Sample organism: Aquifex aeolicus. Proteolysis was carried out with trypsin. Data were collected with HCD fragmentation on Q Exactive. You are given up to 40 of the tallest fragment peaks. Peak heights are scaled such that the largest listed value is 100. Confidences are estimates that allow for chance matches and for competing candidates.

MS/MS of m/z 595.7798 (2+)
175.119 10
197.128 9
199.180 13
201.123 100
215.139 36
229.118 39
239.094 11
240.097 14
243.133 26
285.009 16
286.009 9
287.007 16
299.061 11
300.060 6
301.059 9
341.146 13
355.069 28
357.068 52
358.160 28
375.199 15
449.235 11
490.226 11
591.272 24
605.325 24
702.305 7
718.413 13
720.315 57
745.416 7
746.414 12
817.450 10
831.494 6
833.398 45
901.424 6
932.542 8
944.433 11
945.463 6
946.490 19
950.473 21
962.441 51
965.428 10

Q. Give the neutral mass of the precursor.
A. With 1.00728 as the proton mass, (m/z − 1.00728) × 2 = 1189.545 Da.

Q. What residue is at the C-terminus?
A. Arginine [R].

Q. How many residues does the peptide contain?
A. Number of residues: 10.

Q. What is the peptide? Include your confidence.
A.
  DIEIETDAER, probability 99%

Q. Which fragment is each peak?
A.
175.119 → y1
201.123 → a2
215.139 → internal IE-CO
229.118 → b2
243.133 → internal IE
358.160 → b3
375.199 → y3
490.226 → y4
591.272 → y5
702.305 → y6-H2O
720.315 → y6
833.398 → y7
944.433 → y8-H2O
962.441 → y8